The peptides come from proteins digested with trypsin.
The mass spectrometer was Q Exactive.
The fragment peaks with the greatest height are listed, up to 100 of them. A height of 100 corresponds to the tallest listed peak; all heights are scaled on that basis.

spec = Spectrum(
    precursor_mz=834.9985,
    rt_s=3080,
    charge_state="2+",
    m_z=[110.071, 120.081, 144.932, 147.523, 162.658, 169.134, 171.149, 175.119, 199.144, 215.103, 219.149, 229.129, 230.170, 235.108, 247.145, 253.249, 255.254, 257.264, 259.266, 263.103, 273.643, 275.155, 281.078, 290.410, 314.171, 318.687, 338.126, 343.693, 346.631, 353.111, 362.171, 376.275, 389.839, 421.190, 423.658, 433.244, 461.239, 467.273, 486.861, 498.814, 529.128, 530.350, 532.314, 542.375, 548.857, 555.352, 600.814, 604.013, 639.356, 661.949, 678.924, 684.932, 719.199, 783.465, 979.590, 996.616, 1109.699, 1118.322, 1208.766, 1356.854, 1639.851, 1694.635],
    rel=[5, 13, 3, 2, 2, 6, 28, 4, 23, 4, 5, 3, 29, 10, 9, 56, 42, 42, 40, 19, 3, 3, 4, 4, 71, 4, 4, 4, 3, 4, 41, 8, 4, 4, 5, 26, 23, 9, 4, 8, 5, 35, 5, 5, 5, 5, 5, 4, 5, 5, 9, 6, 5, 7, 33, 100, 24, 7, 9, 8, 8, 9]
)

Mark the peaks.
{"y1 +K(+229.16)": 376.275, "y3 +PG": 530.350, "y7": 996.616, "y7++": 498.814, "y8 +I": 1109.699, "y8++": 555.352, "y9 +V": 1208.766, "b2 +VV": 199.144, "b3 +D": 314.171, "b4 +F": 461.239, "y5-NH3": 783.465, "y7-NH3": 979.590, "a2": 171.149, "a4": 433.244, "int(VD)": 215.103, "int(FV-CO)": 219.149, "int(DF-CO)": 235.108, "int(FV)": 247.145, "int(DF)": 263.103, "int(VDF)": 362.171, "int(PVNR)": 467.273, "imm(F)": 120.081, "whole tag": 230.170}

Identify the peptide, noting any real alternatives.
VVDFVIPVNRPGK(+229.16), probability 0.90

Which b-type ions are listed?
b2, b3 and b4.